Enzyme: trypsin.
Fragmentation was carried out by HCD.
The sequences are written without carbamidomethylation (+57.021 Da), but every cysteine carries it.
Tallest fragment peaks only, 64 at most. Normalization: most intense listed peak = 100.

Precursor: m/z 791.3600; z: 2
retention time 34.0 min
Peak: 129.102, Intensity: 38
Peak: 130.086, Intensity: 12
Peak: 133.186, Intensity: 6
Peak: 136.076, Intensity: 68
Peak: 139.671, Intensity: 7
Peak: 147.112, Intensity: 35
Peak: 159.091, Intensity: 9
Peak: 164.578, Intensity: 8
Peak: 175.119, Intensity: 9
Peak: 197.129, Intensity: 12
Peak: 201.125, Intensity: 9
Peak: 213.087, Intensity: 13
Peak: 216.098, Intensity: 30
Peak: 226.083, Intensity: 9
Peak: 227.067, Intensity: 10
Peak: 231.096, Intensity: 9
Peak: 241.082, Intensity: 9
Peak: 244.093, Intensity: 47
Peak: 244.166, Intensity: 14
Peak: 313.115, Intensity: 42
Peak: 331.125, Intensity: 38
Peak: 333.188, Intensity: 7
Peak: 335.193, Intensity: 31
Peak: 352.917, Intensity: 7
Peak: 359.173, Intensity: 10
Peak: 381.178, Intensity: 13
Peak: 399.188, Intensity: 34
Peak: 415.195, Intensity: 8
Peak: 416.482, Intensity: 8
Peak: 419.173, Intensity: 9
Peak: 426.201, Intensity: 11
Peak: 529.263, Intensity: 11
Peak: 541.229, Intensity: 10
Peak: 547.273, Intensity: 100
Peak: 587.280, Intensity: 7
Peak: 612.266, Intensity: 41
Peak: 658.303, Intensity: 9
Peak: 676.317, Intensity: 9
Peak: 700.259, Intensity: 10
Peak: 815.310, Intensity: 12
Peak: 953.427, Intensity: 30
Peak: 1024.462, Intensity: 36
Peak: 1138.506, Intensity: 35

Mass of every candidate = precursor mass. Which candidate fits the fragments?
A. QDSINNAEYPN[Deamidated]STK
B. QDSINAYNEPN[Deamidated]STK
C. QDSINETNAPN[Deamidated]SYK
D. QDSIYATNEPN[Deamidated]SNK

B

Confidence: 99%
Annotated peaks:
147.112 → y1
335.193 → y3
547.273 → y5
676.317 → y6
953.427 → y8
1024.462 → y9
1138.506 → y10
244.093 → b2
331.125 → b3
129.102 → y1-H2O
130.086 → y1-NH3
529.263 → y5-H2O
658.303 → y6-H2O
226.083 → b2-H2O
227.067 → b2-NH3
313.115 → b3-H2O
426.201 → b4-H2O
541.229 → b5-NH3
612.266 → b6-NH3
216.098 → a2
201.125 → int. SI
213.087 → int. PN[Deamidated]
136.076 → immonium Y